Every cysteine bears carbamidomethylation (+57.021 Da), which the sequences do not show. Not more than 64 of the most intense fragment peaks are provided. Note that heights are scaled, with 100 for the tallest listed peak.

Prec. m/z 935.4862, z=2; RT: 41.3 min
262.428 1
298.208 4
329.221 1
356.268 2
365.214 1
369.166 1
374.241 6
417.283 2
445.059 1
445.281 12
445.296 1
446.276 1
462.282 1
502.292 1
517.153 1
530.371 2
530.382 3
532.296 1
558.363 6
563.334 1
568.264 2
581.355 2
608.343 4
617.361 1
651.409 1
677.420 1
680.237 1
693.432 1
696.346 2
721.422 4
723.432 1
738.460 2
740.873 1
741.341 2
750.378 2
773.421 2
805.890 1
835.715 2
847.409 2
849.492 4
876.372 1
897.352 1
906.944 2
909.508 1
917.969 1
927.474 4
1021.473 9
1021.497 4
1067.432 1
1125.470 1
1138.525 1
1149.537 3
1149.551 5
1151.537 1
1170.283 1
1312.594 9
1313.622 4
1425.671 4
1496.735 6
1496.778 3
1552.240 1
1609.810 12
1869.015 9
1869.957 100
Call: FILALYQSSDDENKVK
Confidence: 0.99
PTMs: none
Chemical formula: C84H132N20O28
Intensity explained: 67%
Bonds covered: 8 of 15
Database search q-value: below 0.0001
Protein match: DUF1795 domain-containing protein (D1632_09035, A0A3M7LAG8)
Species: Chryseobacterium nematophagum
Observed mass: 1868.958 Da
Order not fixed by the main ion series: F1-I2, E12-K16
Fragment assignments:
374.241: b3
417.283: a4
445.281: b4
530.371: a5
558.363: b5
617.361: y5
693.432: a6
721.422: b6
847.409: y7
849.492: b7
1021.473: y9
1149.537: y10
1312.594: y11
1425.671: y12
1496.735: y13
1609.810: y14
1869.957: prec

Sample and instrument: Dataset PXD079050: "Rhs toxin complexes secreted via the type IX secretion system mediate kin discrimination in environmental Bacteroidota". The sample was taken from Chryseobacterium nematophagum. The sample: material: culture supernatant (secreted proteins); genotype: wild type; time: overnight culture; extract: TCA precipitation. The protease here was trypsin. The instrument was timsTOF HT.